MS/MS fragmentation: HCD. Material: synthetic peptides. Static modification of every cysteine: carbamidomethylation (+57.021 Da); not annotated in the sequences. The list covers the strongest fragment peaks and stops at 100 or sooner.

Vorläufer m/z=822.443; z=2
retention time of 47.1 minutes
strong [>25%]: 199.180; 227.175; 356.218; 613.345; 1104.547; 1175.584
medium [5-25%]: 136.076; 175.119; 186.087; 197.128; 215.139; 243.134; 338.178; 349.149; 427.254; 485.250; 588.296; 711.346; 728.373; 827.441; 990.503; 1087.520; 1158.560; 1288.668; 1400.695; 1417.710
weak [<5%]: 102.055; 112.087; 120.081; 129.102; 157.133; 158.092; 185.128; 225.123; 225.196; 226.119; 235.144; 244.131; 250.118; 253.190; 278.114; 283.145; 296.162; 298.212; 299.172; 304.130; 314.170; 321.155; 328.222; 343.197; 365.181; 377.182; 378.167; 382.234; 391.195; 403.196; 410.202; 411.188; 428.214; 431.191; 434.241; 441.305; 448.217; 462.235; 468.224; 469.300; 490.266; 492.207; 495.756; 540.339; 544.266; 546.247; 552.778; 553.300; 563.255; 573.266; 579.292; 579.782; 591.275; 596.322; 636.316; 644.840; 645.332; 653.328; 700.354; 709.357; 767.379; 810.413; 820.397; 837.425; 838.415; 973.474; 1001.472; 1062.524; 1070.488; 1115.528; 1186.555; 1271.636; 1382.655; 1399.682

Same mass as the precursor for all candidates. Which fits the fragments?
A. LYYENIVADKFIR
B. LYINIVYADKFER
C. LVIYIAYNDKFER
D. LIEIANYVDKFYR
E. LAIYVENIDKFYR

D fits best.

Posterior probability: 0.99
Peak identities: 199.180 -> a2+, 227.175 -> b2+, 613.345 -> y4+, 1175.584 -> y9+, 356.218 -> b3+, 1104.547 -> y8+, 243.134 -> int IE, 215.139 -> int IE-CO, 827.441 -> y6+, 1417.710 -> y11+, 990.503 -> y7+, 1288.668 -> y10+, 728.373 -> y5+, 175.119 -> y1+, 1158.560 -> y9-NH3+, 485.250 -> y3+, 1087.520 -> y8-NH3+, 349.149 -> int ANY, 1400.695 -> y11-NH3+, 186.087 -> int AN, 588.296 -> y9++, 427.254 -> int IEIA, 136.076 -> imm. Y, 711.346 -> y5-NH3+, 278.114 -> int NY, 314.170 -> int EIA, 596.322 -> y4-NH3+, 299.172 -> int IAN, 250.118 -> int NY-CO, 244.131 -> int DK, 552.778 -> y8++, 1271.636 -> y10-NH3+, 296.162 -> int EIA-H2O, 185.128 -> int IA, 495.756 -> y7++, 328.222 -> a3+, 469.300 -> b4+, 810.413 -> y6-NH3+, 321.155 -> y2-NH3+, 377.182 -> int NYV, 644.840 -> y10++, 441.305 -> a4+, 225.123 -> int IE-H2O, 468.224 -> y3-NH3+, 973.474 -> y7-NH3+, 378.167 -> int YVD, 391.195 -> int DKF, 544.266 -> y8-NH3++, 448.217 -> int ANYV, 158.092 -> y1-NH3+, 490.266 -> int VDKF, 157.133 -> int IA-CO, 462.235 -> int IANY, 428.214 -> int EIAN, 120.081 -> imm. F, 343.197 -> int VDK, 492.207 -> int NYVD, 579.782 -> y9-NH3++, 579.292 -> y9-H2O++, 709.357 -> y11++, 700.354 -> y11-H2O++, 112.087 -> imm. R-NH3, 540.339 -> b5+, 102.055 -> imm. E